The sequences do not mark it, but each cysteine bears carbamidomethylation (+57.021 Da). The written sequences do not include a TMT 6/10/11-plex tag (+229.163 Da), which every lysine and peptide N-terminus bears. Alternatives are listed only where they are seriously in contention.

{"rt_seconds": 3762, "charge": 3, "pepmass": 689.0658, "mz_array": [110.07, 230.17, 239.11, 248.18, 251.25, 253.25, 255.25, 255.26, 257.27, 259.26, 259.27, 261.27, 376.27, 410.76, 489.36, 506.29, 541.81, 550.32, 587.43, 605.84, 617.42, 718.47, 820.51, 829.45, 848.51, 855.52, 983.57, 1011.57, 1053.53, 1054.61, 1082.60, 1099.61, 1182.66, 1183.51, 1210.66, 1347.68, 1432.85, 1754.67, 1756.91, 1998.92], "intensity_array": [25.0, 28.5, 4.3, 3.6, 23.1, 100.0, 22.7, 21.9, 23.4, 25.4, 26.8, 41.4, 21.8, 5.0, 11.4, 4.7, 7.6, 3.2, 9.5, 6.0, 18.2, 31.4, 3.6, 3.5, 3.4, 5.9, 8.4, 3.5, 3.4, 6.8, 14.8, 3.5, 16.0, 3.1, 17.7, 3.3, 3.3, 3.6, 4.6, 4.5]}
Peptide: KTCYAQHTQIK (prob. 90%)
Mods: only the fixed ones
Elemental formula: C83[13C]12H156N21[15N]3O24S
Calculated monoisotopic mass: 2064.1759 Da
Precursor mass error: -0.1 ppm
Cleavages seen: 9 of 10
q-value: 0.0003
Organism: Mytilus galloprovincialis
Measured neutral mass: 2064.176 Da
Ions assigned: 376.27 = y1 +K; 489.36 = y2 +I; 617.42 = y3 +Q; 718.47 = y4 +T; 855.52 = y5 +H; 983.57 = y6 +Q; 1054.61 = y7 +A; 587.43 = b1 +K; 848.51 = b3 +TC; 1011.57 = b4 +Y; 506.29 = b4(2+); 1082.60 = b5 +A; 541.81 = b5(2+); 1210.66 = b6 +Q; 605.84 = b6(2+); 820.51 = a3; 1182.66 = a6; 110.07 = imm(H); 230.17 = cleaved tag

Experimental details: Source species: Mytilus galloprovincialis. The sample: material: oocytes; multiplexed conditions: seawater control, DMSO 1.5 M, ethylene glycol 1.5 M, each cryoprotectant with flash freezing or monitored slow freezing; fraction: 7. The peptides result from digestion with trypsin. Analysis was carried out on LTQ Orbitrap Elite.